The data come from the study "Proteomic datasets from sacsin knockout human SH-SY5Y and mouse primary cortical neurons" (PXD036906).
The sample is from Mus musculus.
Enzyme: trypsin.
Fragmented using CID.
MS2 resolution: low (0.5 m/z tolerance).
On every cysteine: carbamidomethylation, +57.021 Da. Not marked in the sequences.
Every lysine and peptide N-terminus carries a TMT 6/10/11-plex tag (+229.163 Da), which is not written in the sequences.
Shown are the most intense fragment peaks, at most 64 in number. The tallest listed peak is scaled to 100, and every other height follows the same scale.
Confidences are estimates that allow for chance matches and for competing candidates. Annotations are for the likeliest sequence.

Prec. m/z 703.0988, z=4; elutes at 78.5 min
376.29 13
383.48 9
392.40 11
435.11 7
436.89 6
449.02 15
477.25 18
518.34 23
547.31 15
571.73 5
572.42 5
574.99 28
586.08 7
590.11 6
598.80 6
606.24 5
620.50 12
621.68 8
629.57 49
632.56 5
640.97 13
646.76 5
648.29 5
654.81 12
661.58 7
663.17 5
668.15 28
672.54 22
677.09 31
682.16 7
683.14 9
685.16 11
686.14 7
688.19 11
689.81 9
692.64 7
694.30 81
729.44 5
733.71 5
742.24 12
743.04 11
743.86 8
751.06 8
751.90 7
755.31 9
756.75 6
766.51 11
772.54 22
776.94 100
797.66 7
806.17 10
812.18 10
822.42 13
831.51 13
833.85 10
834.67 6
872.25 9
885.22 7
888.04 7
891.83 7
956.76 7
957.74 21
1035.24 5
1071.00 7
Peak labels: y(1) = 376.29, y(2) = 477.25, y(3) = 606.24, y(10)++ = 672.54, y(13)++ = 831.51, y(14)++ = 888.04
Peptide candidates:
1. QWNTLYLCGTDEYGTATETK (confidence 0.90)
Monoisotopic mass: 2808.3682 Da
Error: -0.8 ppm
Matched intensity: 9%
Source protein: Methionine--tRNA ligase, cytoplasmic (Mars1, Q68FL6)
Position in protein: 304-323
Residues whose order the peaks leave open: Q1-Y6, C8-T10, D11-T17